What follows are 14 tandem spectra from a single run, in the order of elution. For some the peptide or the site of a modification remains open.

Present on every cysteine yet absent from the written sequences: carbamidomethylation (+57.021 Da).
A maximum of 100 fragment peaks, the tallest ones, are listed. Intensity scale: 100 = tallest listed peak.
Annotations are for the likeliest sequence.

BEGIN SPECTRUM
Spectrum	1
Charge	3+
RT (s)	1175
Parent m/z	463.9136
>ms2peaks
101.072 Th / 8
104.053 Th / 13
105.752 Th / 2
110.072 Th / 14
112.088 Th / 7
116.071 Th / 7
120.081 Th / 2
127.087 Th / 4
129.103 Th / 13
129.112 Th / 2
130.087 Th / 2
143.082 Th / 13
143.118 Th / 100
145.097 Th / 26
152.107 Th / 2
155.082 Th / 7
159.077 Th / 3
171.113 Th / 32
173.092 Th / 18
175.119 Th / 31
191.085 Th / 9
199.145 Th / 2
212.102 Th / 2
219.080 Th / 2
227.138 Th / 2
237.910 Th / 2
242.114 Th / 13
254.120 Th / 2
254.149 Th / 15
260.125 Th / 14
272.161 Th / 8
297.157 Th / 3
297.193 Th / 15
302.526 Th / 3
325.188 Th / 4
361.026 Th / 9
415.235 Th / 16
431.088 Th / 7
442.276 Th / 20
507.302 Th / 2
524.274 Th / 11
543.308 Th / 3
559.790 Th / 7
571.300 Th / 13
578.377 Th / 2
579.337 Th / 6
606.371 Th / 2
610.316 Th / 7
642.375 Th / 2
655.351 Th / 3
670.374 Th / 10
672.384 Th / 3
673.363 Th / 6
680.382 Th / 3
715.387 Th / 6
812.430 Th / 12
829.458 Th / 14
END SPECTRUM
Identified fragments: 104.05 (imm. M); 112.09 (imm. R-NH3); 127.09 (int PG-CO); 129.11 (imm. R); 143.12 (a2); 145.10 (int TA-CO); 155.08 (int PG); 159.08 (int AS); 171.11 (b2); 173.09 (int TA); 175.12 (y1); 191.09 (int SM-CO); 219.08 (int SM); 242.11 (int PGS); 254.15 (b3-H2O); 260.13 (int TAS); 272.16 (b3); 325.19 (b4-H2O); 415.24 (y8 2+); 524.27 (y10 2+); 559.79 (y11 2+); 610.32 (y12 2+); 715.39 (y7-NH3); 812.43 (y8-NH3); 829.46 (y8)
Interpretation: GLTASMPGSSAVRR, high, 90%
PTMs: none
Elemental formula: C56H100N20O19S
Calculated monoisotopic mass: 1388.7194 Da
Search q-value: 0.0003
Measured neutral mass: 1388.719 Da

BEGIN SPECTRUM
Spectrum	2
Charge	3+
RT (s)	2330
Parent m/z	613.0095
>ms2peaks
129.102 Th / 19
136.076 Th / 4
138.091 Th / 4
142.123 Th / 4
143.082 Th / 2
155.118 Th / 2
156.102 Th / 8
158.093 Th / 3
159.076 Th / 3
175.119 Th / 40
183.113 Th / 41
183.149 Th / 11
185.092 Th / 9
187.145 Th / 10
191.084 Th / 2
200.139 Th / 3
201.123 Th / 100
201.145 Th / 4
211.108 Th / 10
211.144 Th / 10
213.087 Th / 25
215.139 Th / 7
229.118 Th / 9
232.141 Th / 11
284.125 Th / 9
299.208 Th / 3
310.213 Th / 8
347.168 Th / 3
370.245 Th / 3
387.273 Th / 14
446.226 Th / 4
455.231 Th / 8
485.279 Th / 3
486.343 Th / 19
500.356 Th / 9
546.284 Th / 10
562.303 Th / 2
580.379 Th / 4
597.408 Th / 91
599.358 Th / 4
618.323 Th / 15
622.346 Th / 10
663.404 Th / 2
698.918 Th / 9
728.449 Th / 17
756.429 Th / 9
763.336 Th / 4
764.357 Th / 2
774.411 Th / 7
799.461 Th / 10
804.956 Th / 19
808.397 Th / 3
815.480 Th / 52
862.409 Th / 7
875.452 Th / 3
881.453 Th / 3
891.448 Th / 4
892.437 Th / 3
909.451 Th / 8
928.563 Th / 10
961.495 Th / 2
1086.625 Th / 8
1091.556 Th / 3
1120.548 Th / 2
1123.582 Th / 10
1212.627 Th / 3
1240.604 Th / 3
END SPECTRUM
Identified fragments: 158.09 (y1-NH3); 159.08 (int GT); 175.12 (y1); 183.11 (int IS-H2O); 183.15 (int PI-CO); 187.15 (a2); 201.12 (int IS); 211.14 (int PI); 215.14 (b2); 299.21 (y5 2+); 310.21 (int PIV); 370.25 (y3-NH3); 387.27 (y3); 446.23 (b8-H2O 2+); 455.23 (b8 2+); 485.28 (b4); 500.36 (y4); 546.28 (b10-H2O 2+); 580.38 (y5-NH3); 597.41 (y5); 622.35 (b5); 728.45 (y6); 808.40 (b7); 815.48 (y7); 881.45 (a8); 891.45 (b8-H2O); 892.44 (b8-NH3); 909.45 (b8); 928.56 (y8); 1086.63 (y10); 1091.56 (b10-H2O); 1240.60 (b11)
Interpretation: LTNRHEGTISMPIVIR, very high, 99%
PTMs: none
Elemental formula: C79H137N25O23S
Calculated monoisotopic mass: 1836.0040 Da
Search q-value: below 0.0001
Measured neutral mass: 1836.007 Da

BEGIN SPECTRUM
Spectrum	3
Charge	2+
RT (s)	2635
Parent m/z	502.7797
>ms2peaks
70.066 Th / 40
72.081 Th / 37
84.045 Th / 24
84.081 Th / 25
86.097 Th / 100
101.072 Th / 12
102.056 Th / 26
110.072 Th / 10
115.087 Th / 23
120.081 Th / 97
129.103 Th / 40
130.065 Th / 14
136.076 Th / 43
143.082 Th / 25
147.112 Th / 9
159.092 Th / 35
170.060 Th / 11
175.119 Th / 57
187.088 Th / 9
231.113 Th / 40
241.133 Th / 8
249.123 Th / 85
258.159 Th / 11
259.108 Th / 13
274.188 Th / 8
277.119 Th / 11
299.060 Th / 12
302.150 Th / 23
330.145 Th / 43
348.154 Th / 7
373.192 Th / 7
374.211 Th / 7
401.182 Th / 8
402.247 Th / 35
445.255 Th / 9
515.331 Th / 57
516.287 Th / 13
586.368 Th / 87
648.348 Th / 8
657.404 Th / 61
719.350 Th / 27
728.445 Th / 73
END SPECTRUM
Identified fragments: 72.08 (imm. V); 84.05 (imm. E-H2O); 86.10 (imm. L/I); 101.07 (imm. Q); 102.06 (a1); 115.09 (int AA-CO); 120.08 (imm. F); 143.08 (int AA); 175.12 (y1); 249.12 (a2); 259.11 (b2-H2O); 274.19 (y2); 277.12 (b2); 330.15 (b3-H2O); 348.15 (b3); 401.18 (b4-H2O); 402.25 (y3); 515.33 (y4); 586.37 (y5); 657.40 (y6); 728.45 (y7)
Interpretation: EFAAALQVR, very high, 99%
PTMs: none
Elemental formula: C45H73N13O13
Calculated monoisotopic mass: 1003.5451 Da
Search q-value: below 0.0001
Measured neutral mass: 1003.545 Da

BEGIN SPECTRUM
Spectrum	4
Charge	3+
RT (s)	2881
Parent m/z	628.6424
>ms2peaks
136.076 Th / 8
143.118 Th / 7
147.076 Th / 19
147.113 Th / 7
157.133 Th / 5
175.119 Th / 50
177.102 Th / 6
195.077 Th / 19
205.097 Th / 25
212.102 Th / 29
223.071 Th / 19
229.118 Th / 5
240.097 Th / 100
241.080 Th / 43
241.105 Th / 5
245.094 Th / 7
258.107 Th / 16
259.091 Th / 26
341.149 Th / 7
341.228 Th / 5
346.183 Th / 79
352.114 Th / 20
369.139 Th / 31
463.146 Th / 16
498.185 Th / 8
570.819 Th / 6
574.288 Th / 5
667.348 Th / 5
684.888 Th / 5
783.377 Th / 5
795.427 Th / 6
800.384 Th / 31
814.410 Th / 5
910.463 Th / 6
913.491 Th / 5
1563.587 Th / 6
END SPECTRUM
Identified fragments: 175.12 (y1); 229.12 (int LD); 240.10 (b2-H2O); 241.08 (b2-NH3); 258.11 (b2); 259.09 (int EE); 341.23 (int AIR); 346.18 (y3); 369.14 (b3-H2O); 498.19 (b4-H2O); 570.82 (y10 2+); 574.29 (y5); 783.38 (y7-NH3); 800.38 (y7)
Interpretation: EQEELDAIRPELDGNR, moderate, 80% or EQEEIDAIRPELDGNR, very low, 10%
Mass alone cannot separate the I and L versions.
Measured neutral mass: 1882.905 Da

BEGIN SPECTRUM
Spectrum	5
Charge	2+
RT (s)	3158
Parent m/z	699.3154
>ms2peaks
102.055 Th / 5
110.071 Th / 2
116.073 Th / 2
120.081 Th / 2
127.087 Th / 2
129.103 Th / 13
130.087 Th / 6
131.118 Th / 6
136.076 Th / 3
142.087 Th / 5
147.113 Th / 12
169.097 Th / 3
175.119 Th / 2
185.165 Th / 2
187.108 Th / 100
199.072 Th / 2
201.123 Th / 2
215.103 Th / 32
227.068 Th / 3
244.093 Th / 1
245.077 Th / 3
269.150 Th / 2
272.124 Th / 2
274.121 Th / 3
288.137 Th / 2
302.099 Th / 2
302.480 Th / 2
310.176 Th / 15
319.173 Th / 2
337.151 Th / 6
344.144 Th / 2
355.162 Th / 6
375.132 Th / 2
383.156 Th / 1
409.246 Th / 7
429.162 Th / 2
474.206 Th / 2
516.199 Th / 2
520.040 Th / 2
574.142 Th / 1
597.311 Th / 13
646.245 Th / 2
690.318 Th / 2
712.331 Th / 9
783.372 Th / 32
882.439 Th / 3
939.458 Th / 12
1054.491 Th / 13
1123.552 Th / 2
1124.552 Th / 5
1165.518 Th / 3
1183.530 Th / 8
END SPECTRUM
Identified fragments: 102.06 (imm. E); 129.10 (y1-H2O); 130.09 (y1-NH3); 136.08 (imm. Y); 147.11 (y1); 187.11 (a2); 215.10 (b2); 227.07 (int ED-H2O); 244.09 (int ADG); 245.08 (int ED); 272.12 (int DGV); 288.14 (int GMV); 302.10 (int EDG); 310.18 (y2); 344.14 (b3); 375.13 (int ADGM); 409.25 (y3); 516.20 (b5); 597.31 (y5); 690.32 (p-H2O 2+); 712.33 (y6); 783.37 (y7); 882.44 (y8); 939.46 (y9); 1054.49 (y10); 1165.52 (y11-H2O); 1183.53 (y11)
Interpretation: DVEDGVADGMVYK, very high, 99%
PTMs: none
Elemental formula: C59H92N14O23S
Calculated monoisotopic mass: 1396.6180 Da
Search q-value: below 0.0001
Measured neutral mass: 1396.616 Da

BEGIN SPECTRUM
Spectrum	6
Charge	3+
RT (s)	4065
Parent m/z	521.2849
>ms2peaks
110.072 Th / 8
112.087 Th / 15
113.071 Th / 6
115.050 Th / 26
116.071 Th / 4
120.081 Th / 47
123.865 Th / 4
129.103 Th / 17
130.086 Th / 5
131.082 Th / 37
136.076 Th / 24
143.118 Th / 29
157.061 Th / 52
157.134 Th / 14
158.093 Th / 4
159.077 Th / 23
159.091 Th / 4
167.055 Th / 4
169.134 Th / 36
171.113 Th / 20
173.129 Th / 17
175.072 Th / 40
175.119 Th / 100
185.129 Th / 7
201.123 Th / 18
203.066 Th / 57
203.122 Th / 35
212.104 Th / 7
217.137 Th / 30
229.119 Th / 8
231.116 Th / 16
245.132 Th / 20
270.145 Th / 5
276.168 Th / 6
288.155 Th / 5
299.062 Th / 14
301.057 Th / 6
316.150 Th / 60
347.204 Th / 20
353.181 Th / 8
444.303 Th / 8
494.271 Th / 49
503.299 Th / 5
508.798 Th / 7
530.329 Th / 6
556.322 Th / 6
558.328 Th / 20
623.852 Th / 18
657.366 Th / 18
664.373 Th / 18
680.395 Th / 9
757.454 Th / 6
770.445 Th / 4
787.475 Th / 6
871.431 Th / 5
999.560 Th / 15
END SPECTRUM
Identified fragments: 112.09 (imm. R-NH3); 158.09 (y1-NH3); 175.07 (a2); 175.12 (y1); 203.07 (b2); 288.16 (a3); 316.15 (b3); 444.30 (y3); 508.80 (y9 2+); 556.32 (y4-NH3); 558.33 (y10 2+); 623.85 (y11 2+); 657.37 (y5-NH3); 680.40 (y12 2+); 770.45 (y6-NH3); 787.48 (y6); 999.56 (y9-NH3)
Interpretation: SDLMVASALTELRR, very high, 99%
PTMs: none
Elemental formula: C65H116N20O22S
Calculated monoisotopic mass: 1560.8294 Da
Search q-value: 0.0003
Measured neutral mass: 1560.833 Da

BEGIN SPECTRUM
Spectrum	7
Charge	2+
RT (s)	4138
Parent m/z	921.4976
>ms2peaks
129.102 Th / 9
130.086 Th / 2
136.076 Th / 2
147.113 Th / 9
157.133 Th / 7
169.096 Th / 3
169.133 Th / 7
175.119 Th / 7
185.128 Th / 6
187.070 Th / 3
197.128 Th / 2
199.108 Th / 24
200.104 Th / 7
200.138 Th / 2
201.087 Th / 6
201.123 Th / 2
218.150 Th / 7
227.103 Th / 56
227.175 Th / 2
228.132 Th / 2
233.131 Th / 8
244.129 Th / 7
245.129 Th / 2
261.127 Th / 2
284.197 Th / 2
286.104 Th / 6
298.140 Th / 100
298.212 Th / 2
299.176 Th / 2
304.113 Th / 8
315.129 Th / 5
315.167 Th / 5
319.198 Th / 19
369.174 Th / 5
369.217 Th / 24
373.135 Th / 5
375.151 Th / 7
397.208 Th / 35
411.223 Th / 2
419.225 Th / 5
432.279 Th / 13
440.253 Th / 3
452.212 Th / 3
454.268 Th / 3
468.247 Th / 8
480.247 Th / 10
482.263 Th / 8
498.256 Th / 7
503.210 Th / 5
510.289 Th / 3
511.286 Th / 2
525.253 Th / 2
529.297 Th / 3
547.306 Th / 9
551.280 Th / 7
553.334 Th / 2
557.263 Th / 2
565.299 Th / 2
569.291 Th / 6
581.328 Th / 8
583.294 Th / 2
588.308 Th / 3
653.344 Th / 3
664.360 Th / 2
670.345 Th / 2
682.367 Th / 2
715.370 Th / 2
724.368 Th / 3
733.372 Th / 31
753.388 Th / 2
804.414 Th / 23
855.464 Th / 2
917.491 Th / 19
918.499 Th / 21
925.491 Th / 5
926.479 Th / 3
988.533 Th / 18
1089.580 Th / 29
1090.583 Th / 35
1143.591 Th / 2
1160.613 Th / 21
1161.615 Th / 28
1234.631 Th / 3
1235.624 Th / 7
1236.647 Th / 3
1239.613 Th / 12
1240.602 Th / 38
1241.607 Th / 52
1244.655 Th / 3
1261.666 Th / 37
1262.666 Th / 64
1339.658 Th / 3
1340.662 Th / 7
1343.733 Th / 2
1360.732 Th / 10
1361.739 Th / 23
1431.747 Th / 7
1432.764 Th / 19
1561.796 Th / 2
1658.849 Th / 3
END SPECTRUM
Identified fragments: 129.10 (y1-H2O); 130.09 (y1-NH3); 147.11 (y1); 157.13 (a2); 185.13 (b2); 200.14 (y2-H2O); 201.12 (y2-NH3); 218.15 (y2); 244.13 (int ATA); 298.14 (int APE); 319.20 (y3); 369.17 (int APEA); 373.14 (int AGED); 397.21 (int PEAV); 411.22 (b4); 432.28 (y4); 454.27 (a5); 482.26 (b5); 498.26 (int PEAVT); 529.30 (y5-H2O); 547.31 (y5); 553.33 (a6); 569.29 (int PEAVTA); 581.33 (b6); 664.36 (b7-H2O); 682.37 (b7); 715.37 (y7-H2O); 733.37 (y7); 804.41 (y8); 917.49 (y9); 918.50 (y9 isotope); 925.49 (b10); 988.53 (y10); 1089.58 (y11); 1090.58 (y11 isotope); 1143.59 (y12-NH3); 1160.61 (y12); 1161.62 (y12 isotope); 1244.66 (y13-NH3); 1261.67 (y13); 1360.73 (y14); 1431.75 (y15)
Interpretation: LAPEAVTATALAGEDITAK, very high, 99%
PTMs: none
Elemental formula: C80H136N20O29
Calculated monoisotopic mass: 1840.9782 Da
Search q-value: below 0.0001
Measured neutral mass: 1840.981 Da

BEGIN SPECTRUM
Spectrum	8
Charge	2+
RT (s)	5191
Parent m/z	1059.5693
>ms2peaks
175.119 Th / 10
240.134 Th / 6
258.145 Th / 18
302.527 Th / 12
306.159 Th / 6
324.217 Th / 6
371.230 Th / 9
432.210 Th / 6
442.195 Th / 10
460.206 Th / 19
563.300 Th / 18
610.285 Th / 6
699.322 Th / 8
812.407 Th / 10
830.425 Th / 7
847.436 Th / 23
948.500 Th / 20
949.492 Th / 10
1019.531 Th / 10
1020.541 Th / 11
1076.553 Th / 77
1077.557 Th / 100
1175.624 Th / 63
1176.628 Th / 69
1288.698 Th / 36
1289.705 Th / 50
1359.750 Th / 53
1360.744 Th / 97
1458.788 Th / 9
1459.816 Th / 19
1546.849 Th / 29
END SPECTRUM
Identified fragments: 175.12 (y1); 240.13 (int SGL-H2O); 258.15 (int SGL); 306.16 (y2); 371.23 (int LSVA); 432.21 (a5); 442.20 (b5-H2O); 460.21 (b5); 563.30 (y5); 812.41 (b9-H2O); 830.43 (b9); 847.44 (y8); 948.50 (y9); 1019.53 (y10); 1020.54 (y10 isotope); 1076.55 (y11); 1077.56 (y11 isotope); 1175.62 (y12); 1176.63 (y12 isotope); 1288.70 (y13); 1289.71 (y13 isotope); 1359.75 (y14); 1458.79 (y15)
Interpretation: ISDSGLSVAIVGATGQVGTVMR, very high, 99%
PTMs: none
Elemental formula: C89H156N26O31S
Calculated monoisotopic mass: 2117.1151 Da
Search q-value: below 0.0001
Measured neutral mass: 2117.124 Da

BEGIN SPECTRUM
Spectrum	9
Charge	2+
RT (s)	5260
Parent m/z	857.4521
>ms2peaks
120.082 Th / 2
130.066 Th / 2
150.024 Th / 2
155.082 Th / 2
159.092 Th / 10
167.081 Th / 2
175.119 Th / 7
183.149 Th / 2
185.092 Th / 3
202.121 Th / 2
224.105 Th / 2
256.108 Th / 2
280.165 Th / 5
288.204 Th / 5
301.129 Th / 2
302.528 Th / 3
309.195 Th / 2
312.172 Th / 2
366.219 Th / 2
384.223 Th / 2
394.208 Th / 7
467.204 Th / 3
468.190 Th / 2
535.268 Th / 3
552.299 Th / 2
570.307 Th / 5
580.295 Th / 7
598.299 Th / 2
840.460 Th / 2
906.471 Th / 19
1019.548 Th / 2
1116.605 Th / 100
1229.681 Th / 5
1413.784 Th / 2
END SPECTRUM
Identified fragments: 155.08 (int GP); 159.09 (imm. W); 167.08 (int PS-H2O); 175.12 (y1); 185.09 (int PS); 288.20 (y2); 301.13 (b3); 467.20 (b5-H2O); 570.31 (a6); 580.30 (b6-H2O); 598.30 (b6); 906.47 (y8); 1019.55 (y9); 1116.61 (y10); 1229.68 (y11); 1413.78 (y13)
Interpretation: WGGPSLPLPTGAYELR, high, 90%
PTMs: none
Elemental formula: C80H120N20O22
Calculated monoisotopic mass: 1712.8886 Da
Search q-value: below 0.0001
Measured neutral mass: 1712.890 Da

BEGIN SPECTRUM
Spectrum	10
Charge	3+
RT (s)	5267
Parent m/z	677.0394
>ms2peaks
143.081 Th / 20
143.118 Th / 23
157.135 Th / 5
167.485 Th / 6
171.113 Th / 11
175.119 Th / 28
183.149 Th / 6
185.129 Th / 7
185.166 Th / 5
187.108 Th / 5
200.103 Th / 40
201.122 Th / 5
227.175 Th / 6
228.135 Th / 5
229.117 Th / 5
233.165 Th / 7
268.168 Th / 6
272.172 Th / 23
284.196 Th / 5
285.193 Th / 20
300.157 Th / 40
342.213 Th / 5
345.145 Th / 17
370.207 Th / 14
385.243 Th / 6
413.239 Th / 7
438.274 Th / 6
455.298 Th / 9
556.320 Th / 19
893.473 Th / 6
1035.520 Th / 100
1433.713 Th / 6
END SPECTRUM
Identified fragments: 143.08 (b2); 143.12 (int GL-CO); 157.14 (int LA-CO); 171.11 (int GL); 175.12 (y1); 185.13 (int LA); 200.10 (b3); 201.12 (int DI-CO); 227.18 (int IL); 228.14 (int GLG); 229.12 (int DI); 272.17 (y2); 284.20 (int LGI); 300.16 (int LAD); 342.21 (a5); 370.21 (b5); 413.24 (int ILAD); 556.32 (y6); 1035.52 (y10); 1433.71 (y14)
Interpretation: AAGLGILADIVPNHMGVGAPR, high, 90%
PTMs: none
Elemental formula: C89H149N27O25S
Calculated monoisotopic mass: 2028.0939 Da
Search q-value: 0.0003
Measured neutral mass: 2028.096 Da

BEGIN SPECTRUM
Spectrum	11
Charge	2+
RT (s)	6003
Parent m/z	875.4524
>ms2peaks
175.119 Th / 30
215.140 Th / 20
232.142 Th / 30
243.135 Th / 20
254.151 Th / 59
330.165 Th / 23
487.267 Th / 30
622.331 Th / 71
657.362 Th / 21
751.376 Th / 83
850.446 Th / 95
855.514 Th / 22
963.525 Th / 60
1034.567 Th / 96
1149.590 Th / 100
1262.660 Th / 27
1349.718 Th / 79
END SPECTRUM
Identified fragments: 175.12 (y1); 215.14 (int TL); 232.14 (y2); 243.14 (int LE); 254.15 (b3-H2O); 330.17 (int LES); 622.33 (y6); 751.38 (y7); 850.45 (y8); 963.53 (y9); 1034.57 (y10); 1149.59 (y11); 1262.66 (y12); 1349.72 (y13)
Interpretation: GTLESLDALVEGGYIGR, very high, 99%
PTMs: none
Elemental formula: C76H124N20O27
Calculated monoisotopic mass: 1748.8945 Da
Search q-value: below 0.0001
Measured neutral mass: 1748.890 Da

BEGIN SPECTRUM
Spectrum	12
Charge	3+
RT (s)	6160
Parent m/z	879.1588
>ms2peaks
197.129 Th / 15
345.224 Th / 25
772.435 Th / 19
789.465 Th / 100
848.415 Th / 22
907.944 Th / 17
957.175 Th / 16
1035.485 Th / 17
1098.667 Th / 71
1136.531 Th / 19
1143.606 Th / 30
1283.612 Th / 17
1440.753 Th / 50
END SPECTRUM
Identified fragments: 197.13 (int VP); 345.22 (y3); 772.44 (y7); 789.47 (b8); 1098.67 (b11); 1143.61 (y11); 1440.75 (y14)
Interpretation: TPALVAHVPVLPPSLGGWAQIADVAR, low, 60% or something else, low, 40%
Measured neutral mass: 2634.455 Da

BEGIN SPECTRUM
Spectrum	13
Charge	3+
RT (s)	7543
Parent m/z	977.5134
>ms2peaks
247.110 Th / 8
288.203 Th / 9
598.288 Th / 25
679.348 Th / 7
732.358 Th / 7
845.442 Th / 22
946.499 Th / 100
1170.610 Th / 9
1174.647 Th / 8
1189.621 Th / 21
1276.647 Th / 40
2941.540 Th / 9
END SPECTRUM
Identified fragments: 247.11 (b2); 288.20 (y2); 679.35 (y5); 732.36 (b7); 845.44 (b8); 946.50 (y8); 1189.62 (y11); 1276.65 (y12)
Interpretation: VM(ox)VESGLLPDGSLQLVSGSVPGLFDELR, high, 90%
PTMs: oxidation on M2
Elemental formula: C129H212N32O43S
Calculated monoisotopic mass: 2929.5107 Da
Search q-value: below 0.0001
Measured neutral mass: 2929.518 Da

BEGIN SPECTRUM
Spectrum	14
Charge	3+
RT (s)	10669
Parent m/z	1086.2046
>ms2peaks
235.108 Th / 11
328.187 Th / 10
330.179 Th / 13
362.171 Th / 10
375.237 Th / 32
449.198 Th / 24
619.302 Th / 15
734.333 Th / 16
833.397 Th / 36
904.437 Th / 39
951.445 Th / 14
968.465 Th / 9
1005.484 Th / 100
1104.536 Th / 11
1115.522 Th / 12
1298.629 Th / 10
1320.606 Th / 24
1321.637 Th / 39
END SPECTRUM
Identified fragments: 235.11 (int SF); 328.19 (b3); 362.17 (int FVD); 375.24 (y3); 619.30 (y5); 734.33 (y6); 833.40 (y7); 904.44 (y8); 951.45 (b9-NH3); 968.47 (b9); 1005.48 (y9); 1104.54 (y10); 1115.52 (b10); 1298.63 (b12-NH3); 1320.61 (y12)
Interpretation: VLDPDNNSLFLSFVDFIDTVTAVDEDTVR, high, 90%
PTMs: none
Elemental formula: C145H222N34O51
Calculated monoisotopic mass: 3255.5823 Da
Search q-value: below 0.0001
Measured neutral mass: 3255.592 Da

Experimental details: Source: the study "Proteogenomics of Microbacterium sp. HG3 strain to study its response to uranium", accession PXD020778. This one is from Microbacterium sp. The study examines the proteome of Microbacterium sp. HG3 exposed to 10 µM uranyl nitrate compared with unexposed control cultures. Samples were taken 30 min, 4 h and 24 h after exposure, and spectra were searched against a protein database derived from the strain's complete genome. Conditions of this sample: strain: HG3. Peptides were produced with trypsin as the protease. These spectra were measured on Q Exactive HF.